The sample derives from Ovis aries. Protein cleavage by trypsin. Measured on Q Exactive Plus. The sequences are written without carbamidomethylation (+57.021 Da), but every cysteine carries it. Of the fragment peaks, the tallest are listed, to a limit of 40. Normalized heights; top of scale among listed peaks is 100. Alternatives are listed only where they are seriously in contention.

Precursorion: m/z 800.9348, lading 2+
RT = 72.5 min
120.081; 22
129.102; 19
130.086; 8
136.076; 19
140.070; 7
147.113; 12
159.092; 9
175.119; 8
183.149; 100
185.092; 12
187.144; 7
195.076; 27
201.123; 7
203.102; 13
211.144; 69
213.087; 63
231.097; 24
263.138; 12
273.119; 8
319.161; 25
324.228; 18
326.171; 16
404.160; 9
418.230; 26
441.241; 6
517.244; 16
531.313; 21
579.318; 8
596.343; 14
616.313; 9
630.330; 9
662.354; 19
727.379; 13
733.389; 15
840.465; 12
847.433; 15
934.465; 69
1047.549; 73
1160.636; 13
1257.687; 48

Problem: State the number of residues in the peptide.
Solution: Residues: 15.

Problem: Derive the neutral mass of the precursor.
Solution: 1599.855 Da, where the mass equals 2 times (m/z − 1.00728).

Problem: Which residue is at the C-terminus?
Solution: Residue: lysine (K).

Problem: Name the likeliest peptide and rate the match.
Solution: ETIPIISNAMLVGDK
ID confidence: confident

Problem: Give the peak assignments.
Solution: [(147.11, "y1"), (319.16, "y3"), (418.23, "y4"), (531.31, "y5"), (662.35, "y6"), (733.39, "y7"), (847.43, "y8"), (934.47, "y9"), (1047.55, "y10"), (1160.64, "y11"), (1257.69, "y12"), (231.10, "b2"), (129.10, "y1-18"), (130.09, "y1-17"), (213.09, "b2-18"), (326.17, "b3-18"), (203.10, "a2"), (183.15, "internal IP-28"), (201.12, "internal IS"), (211.14, "internal IP"), (273.12, "internal SNA"), (324.23, "internal IPI"), (404.16, "internal SNAM"), (596.34, "internal PIISNA")]

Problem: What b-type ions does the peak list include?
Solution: b2.

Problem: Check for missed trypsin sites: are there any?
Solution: Zero.

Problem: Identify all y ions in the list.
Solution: y1, y3, y4, y5, y6, y7, y8, y9, y10, y11 and y12.